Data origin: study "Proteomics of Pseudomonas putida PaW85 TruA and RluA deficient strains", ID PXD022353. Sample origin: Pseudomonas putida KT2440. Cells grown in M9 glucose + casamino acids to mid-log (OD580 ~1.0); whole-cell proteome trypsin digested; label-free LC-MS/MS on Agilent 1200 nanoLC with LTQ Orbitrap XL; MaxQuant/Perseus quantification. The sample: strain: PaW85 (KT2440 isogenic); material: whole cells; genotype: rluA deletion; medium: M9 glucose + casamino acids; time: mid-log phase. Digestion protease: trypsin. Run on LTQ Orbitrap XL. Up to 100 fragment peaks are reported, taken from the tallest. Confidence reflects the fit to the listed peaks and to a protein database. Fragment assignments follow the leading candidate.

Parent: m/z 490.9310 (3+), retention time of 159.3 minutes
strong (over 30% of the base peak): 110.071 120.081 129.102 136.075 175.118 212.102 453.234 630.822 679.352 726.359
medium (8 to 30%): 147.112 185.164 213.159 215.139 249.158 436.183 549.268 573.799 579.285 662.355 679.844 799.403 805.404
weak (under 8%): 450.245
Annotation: [(147.112, "y1+ +K"), (436.183, "y3+ +C(cam)E"), (549.268, "y4+ +I"), (662.355, "y5+ +I"), (799.403, "y6+ +H"), (573.799, "y9++ +FSL"), (630.822, "y10++ +N"), (679.352, "y11++ +P"), (453.234, "y11+++"), (129.102, "y1-H2O+"), (212.102, "int PN"), (110.071, "imm. H"), (120.081, "imm. F")]
Hits:
  IPNFSLHIIC(cam)EK, 99%
Modified residues: carbamidomethylation on C10 | Molecular formula: C67H107N17O18S | Calculated monoisotopic mass: 1469.7701 Da | Mass error: +0.7 ppm | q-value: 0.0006 | Order not shown by the fragments: F4-L6, C10-E11